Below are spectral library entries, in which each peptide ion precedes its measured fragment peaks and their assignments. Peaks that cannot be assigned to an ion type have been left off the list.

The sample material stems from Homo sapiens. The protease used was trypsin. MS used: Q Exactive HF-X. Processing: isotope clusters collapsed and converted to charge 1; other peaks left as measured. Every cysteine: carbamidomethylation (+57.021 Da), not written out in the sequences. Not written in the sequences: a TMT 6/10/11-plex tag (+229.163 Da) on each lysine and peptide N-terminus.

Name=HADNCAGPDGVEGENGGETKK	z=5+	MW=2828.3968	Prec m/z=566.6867
m/z	intensidade	atribuição
102.055	40.6	Imm-E
110.072	17.5	Imm-H
133.043	8.8	Imm-C(cam)
226.119	5.4	internal-AGP
230.171	100.0	intact tag
270.110	64.7	internal-GPD
277.151	6.6	b3²⁺
327.131	20.3	internal-GPDG
367.230	10.1	b1
376.277	40.5	y1
438.268	6.7	b2
502.314	6.3	y5-NH3²⁺
553.296	20.8	b3
652.369	5.2	y8-NH3²⁺
667.339	29.2	b4
733.535	13.3	y2
799.374	31.3	a5
827.370	61.1	b5
834.584	44.1	y3
870.412	7.0	a6
898.407	60.1	b6
938.403	7.2	b7-NH3
955.428	88.6	b7
963.628	16.2	y4
1020.648	33.8	y5
1077.671	90.3	y6
1150.484	5.9	b9-NH3
1167.509	41.9	b9
1174.688	24.4	y7-NH3
1191.714	72.7	y7
1196.535	5.0	a10
1207.508	5.7	b10-NH3
1224.531	35.1	b10
1320.755	12.5	y8
1360.754	14.9	y9-NH3
1377.780	34.6	y9
1489.803	25.3	y10-NH3
1506.823	15.7	y10
ID confidence: 0.99